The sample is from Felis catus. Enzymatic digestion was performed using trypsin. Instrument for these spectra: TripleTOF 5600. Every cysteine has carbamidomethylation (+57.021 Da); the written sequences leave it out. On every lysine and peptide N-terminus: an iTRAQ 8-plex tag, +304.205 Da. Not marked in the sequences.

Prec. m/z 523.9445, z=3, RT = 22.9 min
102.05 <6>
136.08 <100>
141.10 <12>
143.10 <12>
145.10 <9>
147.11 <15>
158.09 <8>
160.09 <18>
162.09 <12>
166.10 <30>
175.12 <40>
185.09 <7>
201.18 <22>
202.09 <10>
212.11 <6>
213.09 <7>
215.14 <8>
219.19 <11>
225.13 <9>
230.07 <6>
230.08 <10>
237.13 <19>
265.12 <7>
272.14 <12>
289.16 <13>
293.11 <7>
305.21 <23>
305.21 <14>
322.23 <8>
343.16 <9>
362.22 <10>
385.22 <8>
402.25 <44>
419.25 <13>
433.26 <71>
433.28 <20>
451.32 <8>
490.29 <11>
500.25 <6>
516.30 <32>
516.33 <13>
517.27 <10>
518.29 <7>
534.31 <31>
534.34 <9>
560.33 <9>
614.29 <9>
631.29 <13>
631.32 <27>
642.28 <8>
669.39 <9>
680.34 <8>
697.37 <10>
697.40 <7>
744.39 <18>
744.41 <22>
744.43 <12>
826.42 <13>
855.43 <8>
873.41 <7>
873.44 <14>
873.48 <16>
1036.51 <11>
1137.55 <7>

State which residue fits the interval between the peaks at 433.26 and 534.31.
A difference of 101.05 is observed; it matches threonine (T), residue mass 101.05.

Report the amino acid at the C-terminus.
Arginine (R)

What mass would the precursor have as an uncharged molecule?
1568.812 Da. Working: subtract the proton mass 1.00728 from the m/z, then multiply by 3.

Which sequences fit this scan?
QTYELNDLNR, 0.99

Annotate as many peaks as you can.
imm. Y = 136.08 | b1 = 433.26 | y3 = 402.25 | y1 = 175.12 | b2-H2O = 516.30 | b2 = 534.31 | y5 = 631.32 | y6 = 744.41 | whole tag = 305.21 | y7 = 873.44 | b4 = 826.42 | y2 = 289.16 | y2-NH3 = 272.14 | y8 = 1036.51 | y4 = 517.27 | b3 = 697.37 | internal LND = 343.16 | y5-NH3 = 614.29 | a3 = 669.39 | y7-H2O = 855.43 | y1-NH3 = 158.09 | y3-NH3 = 385.22 | internal YE = 293.11 | y9 = 1137.55 | imm. E = 102.05 | y4-NH3 = 500.25

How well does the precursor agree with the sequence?
m/z calculated: 523.9440. Resulting error: +1.0 ppm.

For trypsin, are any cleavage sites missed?
None.

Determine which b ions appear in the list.
b1, b2, b3 and b4.

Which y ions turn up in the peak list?
y1, y2, y3, y4, y5, y6, y7, y8 and y9.